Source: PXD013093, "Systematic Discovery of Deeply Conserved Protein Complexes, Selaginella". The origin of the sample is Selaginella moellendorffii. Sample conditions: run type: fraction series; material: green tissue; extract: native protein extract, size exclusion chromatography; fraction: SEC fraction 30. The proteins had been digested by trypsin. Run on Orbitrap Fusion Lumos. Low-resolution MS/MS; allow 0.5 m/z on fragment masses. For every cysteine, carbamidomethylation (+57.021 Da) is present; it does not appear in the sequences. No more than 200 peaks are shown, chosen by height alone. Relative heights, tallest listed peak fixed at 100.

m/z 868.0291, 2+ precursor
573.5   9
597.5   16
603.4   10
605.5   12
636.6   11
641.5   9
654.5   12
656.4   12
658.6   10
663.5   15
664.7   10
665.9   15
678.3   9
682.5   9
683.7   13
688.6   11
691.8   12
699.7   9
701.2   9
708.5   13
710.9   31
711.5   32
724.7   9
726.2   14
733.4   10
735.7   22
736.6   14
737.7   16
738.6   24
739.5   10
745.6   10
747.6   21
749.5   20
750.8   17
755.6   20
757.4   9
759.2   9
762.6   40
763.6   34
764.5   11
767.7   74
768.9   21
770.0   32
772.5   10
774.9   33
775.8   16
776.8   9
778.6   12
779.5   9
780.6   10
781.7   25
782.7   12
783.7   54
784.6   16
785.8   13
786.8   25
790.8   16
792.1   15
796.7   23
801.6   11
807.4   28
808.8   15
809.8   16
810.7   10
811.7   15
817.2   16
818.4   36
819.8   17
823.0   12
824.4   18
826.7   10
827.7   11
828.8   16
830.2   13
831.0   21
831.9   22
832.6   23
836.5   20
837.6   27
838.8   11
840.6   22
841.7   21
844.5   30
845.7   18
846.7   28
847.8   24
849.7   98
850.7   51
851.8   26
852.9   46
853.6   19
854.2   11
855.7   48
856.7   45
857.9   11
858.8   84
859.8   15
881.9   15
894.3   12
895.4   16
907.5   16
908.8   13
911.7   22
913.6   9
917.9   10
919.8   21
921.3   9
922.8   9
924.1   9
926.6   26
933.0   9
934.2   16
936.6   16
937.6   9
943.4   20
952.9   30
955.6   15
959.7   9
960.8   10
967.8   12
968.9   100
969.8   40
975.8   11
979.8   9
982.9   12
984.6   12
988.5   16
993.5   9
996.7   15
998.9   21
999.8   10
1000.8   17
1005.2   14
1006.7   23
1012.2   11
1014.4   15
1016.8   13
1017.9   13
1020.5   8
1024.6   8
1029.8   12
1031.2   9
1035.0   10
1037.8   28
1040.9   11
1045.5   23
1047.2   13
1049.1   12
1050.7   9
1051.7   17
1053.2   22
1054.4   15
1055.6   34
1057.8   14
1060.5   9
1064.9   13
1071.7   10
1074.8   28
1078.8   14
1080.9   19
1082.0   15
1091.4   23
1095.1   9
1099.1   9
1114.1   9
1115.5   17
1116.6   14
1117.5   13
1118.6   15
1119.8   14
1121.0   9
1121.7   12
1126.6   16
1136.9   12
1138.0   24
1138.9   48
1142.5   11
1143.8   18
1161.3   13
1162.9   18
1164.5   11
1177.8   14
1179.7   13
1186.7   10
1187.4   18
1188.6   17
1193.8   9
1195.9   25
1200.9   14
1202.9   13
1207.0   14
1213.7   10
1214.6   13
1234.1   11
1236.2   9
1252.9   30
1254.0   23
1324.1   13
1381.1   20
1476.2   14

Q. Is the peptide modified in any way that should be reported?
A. Negative.

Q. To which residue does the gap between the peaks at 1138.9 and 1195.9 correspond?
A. Here the gap is 57.0, a match for glycine (G) with its residue mass of 57.0.

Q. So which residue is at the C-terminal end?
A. Lysine [K].

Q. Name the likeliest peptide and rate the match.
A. AAVLGAGGGIGQPLSLLLK
How sure: confident

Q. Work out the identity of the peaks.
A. y5 (573.5), b8 (597.5), b10 (767.7), y7 (783.7), y7 13C (784.6), y8 (911.7), b12 (952.9), y9 (968.9), y9 13C (969.8), y11 (1138.9), b14 (1162.9), y12 (1195.9), y13 (1252.9), y13 13C (1254.0), y14 (1324.1), y15 (1381.1), b17 or y16-H2O (1476.2)

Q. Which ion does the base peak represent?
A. The ion at m/z 968.9 is y9, corresponding to the last 9 residues (GQPLSLLLK), charge 1+.

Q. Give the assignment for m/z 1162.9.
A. The peak at m/z 1162.9 is assigned to b14, which represents the first 14 residues (AAVLGAGGGIGQPL), charge 1+.

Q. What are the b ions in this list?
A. b8, b10, b12 and b14.